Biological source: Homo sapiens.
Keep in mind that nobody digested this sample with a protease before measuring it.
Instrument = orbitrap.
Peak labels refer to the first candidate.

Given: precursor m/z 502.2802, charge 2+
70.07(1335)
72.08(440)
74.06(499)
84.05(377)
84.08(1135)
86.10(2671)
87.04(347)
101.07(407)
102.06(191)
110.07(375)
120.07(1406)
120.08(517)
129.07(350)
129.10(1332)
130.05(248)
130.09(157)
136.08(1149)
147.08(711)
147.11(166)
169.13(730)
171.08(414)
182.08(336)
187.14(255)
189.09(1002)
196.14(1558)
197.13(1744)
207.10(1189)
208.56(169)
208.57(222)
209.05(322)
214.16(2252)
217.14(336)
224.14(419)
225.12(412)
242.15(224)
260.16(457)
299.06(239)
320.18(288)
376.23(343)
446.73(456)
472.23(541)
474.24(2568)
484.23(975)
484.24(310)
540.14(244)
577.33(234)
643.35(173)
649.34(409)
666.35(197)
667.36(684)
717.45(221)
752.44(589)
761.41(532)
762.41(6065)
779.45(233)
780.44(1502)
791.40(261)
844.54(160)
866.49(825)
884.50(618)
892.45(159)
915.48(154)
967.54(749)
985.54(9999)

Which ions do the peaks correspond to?
120.07 -> y1 +T, 207.10 -> y2 +S, 320.18 -> y3 +I, 577.33 -> y5 +RT, 762.41 -> y7 +GQ, 242.15 -> b2 +QI, 884.50 -> b8, 102.06 -> y1-H2O, 189.09 -> y2-H2O, 224.14 -> b2-H2O, 225.12 -> b2-NH3, 667.36 -> b6-NH3, 779.45 -> b7-H2O, 780.44 -> b7-NH3, 866.49 -> b8-H2O, 101.07 -> a1, 214.16 -> a2, 74.06 -> imm T, 84.05 -> imm Q-NH3, 86.10 -> imm L/I

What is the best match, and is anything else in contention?
QIGQRTIST [very high]

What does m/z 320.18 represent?
Assignment for m/z 320.18: y3, i.e. the last 3 residues (IST), charge 1+.

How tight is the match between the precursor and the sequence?
The expected m/z is 502.2802, making the error 0.0 ppm.